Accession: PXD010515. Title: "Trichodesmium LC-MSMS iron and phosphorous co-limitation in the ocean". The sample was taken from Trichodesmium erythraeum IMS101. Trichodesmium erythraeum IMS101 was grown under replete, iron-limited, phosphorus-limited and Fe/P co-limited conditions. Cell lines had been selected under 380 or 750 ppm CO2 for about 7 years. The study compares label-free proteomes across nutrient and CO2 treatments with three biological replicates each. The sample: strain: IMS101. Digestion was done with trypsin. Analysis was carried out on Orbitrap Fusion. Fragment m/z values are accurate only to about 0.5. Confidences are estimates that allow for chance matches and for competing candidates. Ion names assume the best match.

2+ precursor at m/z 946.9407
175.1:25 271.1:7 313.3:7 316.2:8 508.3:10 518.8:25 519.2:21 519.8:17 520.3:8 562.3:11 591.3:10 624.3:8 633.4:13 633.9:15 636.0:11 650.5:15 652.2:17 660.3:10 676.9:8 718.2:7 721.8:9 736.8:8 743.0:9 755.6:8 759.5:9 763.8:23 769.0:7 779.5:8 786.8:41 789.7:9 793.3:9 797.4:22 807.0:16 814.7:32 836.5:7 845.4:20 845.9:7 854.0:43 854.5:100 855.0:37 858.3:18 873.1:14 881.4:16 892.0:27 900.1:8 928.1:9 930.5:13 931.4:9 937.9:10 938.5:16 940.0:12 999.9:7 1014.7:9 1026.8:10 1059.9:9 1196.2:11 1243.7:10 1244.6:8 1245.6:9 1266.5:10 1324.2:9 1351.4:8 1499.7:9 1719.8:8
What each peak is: 854.0 is y15^2; 518.8 is y9^2; 175.1 is y1; 650.5 is y6; 633.4 is y11^2 or y6-NH3; 562.3 is y5-NH3; 508.3 is y4; 937.9 is prec-H2O^2; 1243.7 is b11; 779.5 is y7; 1244.6 is b11+i
Top candidate: GEPQSENDRTEAALGYR
Probability: 90%
Chemical formula: C77H121N25O31
Monoisotopic mass: 1891.8660 Da
Precursor mass error: +0.4 ppm
Bond coverage: 6 of 16
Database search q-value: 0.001
Order taken from the database: G1-E2, P3-D8, R9-T10, L14-Y16